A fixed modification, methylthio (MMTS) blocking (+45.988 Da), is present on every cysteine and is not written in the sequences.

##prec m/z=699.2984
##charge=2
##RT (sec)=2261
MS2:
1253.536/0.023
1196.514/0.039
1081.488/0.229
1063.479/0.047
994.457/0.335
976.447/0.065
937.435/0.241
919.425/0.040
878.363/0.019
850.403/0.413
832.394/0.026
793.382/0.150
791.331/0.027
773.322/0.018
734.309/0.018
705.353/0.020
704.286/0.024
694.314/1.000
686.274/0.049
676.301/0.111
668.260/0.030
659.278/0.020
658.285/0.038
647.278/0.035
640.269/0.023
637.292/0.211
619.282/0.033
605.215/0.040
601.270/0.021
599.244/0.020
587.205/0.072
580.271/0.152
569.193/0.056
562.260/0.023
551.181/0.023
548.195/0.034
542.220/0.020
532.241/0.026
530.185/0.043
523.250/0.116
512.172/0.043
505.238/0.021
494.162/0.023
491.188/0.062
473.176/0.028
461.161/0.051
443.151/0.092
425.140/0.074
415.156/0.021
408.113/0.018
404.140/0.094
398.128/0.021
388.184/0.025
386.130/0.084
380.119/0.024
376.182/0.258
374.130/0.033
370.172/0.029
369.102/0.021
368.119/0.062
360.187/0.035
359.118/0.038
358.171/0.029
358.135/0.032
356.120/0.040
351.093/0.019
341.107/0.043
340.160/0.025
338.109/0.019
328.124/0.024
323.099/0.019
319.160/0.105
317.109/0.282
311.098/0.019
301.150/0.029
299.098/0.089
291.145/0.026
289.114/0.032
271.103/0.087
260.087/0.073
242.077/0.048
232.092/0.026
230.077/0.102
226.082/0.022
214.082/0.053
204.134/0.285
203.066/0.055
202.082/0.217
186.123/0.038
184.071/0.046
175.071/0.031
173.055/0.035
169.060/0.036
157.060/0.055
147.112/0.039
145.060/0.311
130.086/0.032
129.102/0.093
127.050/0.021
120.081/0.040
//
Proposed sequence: SGGDSGSGVGGGFGDGK
Assignment confidence: 99%
Other contenders: none
Mods: none; Error: -2.3 ppm; Explained intensity: 82%; Bonds covered: 15 of 16; Observed mass: 1396.582 Da; Specificity: one end was not made by the enzyme; Order taken from the database: S1-G2
Peak labels:
120.081 imm F
127.050 b2-H2O
129.102 y1-H2O
130.086 y1-NH3
145.060 b2
147.112 y1
173.055 int GD
175.071 int DS-CO
184.071 b3-H2O
186.123 y2-H2O
202.082 b3
203.066 int DS
204.134 y2
214.082 int SGS-H2O
230.077 int GGD
232.092 int SGS
242.077 int GDS-H2O
260.087 int GDS
289.114 a4
299.098 b4-H2O
301.150 y3-H2O
317.109 b4
319.160 y3
358.171 y4-H2O
376.182 y4
386.130 b5-H2O
404.140 b5
443.151 b6-H2O
461.161 b6
505.238 y5-H2O
523.250 y5
530.185 b7-H2O
532.241 y13-H2O²⁺
548.195 b7
562.260 y6-H2O
580.271 y6
587.205 b8-H2O
605.215 b8
619.282 y7-H2O
637.292 y7
676.301 y8-H2O
686.274 b9-H2O
694.314 y8
704.286 b9
793.382 y9
832.394 y10-H2O
850.403 y10
919.425 y11-H2O
937.435 y11
976.447 y12-H2O
994.457 y12
1063.479 y13-H2O
1081.488 y13
1196.514 y14
1253.536 y15

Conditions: The specimen is from Marchantia polymorpha. Proteins were cut into peptides with trypsin. The measurements used Orbitrap Exploris 480 as the mass spectrometer and HCD for fragmentation.